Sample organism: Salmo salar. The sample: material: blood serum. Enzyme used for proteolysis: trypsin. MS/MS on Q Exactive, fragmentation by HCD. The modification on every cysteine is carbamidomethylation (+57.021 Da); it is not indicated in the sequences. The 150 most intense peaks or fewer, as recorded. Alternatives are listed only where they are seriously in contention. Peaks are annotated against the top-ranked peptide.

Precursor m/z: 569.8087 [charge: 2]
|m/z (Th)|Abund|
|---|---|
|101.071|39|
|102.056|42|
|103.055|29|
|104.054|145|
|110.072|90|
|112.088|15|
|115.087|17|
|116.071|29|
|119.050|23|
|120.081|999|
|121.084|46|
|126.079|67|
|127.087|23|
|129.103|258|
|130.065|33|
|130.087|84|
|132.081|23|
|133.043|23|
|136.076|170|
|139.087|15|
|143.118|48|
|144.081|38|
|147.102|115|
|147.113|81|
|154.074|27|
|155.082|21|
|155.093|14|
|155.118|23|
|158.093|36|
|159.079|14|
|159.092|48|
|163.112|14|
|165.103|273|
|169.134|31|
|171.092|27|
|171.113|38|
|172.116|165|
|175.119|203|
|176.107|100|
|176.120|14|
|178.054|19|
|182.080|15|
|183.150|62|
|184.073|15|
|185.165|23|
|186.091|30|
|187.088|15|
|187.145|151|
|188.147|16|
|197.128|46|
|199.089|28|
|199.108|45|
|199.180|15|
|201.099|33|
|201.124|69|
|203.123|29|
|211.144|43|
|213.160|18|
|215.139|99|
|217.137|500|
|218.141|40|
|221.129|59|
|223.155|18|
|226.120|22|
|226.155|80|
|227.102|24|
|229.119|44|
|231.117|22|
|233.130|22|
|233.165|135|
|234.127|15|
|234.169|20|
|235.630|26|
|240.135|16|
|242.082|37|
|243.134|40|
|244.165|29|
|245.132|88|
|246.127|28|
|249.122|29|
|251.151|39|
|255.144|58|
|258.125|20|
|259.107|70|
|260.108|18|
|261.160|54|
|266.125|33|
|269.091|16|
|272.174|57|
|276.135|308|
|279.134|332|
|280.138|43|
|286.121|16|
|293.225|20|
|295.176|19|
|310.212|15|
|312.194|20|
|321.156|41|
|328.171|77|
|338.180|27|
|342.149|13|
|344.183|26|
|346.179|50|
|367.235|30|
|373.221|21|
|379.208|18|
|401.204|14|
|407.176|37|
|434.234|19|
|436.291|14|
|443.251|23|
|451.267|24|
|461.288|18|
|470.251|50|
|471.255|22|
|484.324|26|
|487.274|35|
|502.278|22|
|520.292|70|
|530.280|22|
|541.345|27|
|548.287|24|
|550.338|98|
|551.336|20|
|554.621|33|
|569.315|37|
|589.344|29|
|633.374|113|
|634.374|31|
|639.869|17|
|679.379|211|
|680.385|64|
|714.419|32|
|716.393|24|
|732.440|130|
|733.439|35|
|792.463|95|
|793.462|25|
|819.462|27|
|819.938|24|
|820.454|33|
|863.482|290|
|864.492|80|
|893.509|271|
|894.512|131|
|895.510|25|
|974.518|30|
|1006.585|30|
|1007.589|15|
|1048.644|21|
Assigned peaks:
175.119 y1 +R
272.174 y2 +P
373.221 y3 +T
520.292 y4 +F
633.374 y5 +L
732.440 y6 +V
863.482 y7 +M
276.135 b2 +FQ
407.176 b3 +M
158.093 y1-17
255.144 y2-17
502.278 y4-18
974.518 y8-17
487.274 y8-18^2
258.125 b2-18
259.107 b2-17
346.179 internal FTP
101.071 imm Q
104.054 imm M
112.088 imm R-17
120.081 imm F
121.084 imm F iso1
176.120 y1 iso1
260.108 b2-17 iso1
634.374 y5 iso1
733.439 y6 iso1
864.492 y7 iso1
First choice: FQMVLFTPR (very high, 99%)
Chemical formula: C54H83N13O12S
Monoisotopic mass: 1137.6005 Da
Observed mass: 1137.603 Da
Order not fixed by the main ion series: F1-Q2